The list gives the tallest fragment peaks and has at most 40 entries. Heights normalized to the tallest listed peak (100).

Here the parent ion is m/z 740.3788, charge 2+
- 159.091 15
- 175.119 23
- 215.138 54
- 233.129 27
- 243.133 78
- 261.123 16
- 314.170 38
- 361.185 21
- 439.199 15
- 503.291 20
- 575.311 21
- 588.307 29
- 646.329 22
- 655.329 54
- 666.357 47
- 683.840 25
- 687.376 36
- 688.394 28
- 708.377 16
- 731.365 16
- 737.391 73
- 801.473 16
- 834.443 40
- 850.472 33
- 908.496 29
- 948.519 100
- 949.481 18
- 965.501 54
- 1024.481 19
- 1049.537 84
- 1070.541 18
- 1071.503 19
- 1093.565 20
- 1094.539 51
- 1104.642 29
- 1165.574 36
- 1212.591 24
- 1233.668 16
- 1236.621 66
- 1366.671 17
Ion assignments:
ion	m/z
y_1	175.12
y_3	361.19
y_5	588.31
y_11++	655.33
y_12++	683.84
y_6	687.38
y_7	834.44
y_9	1049.54
y_10	1212.59
y_12	1366.67
Ranked matches: {"IGPYTNFVNIGER": 0.99}
PTMs: none; Elemental formula: C67H102N18O20; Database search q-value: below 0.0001; Observed mass: 1478.743 Da; Order taken from the database: T5-N6, N9-I10, G11-E12
Apparently also in the isolation window: LEAAEDIAYQLSR [z=2] - b_2 243.13, b_3 314.17, y_4 503.29, y_5 666.36, y_6 737.39, y_7 850.47, y_8 965.50, y_9 1094.54, y_10 1165.57, y_11 1236.62

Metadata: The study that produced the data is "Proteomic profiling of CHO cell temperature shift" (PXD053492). The sample under study is from Cricetulus griseus. Recorded for this sample: strain: CHO-K1 (monoclonal antibody producing); material: cells; medium: SFM-II; treatment: 37 °C (no shift). The digestion used trypsin. Acquisition: HCD on Orbitrap Eclipse.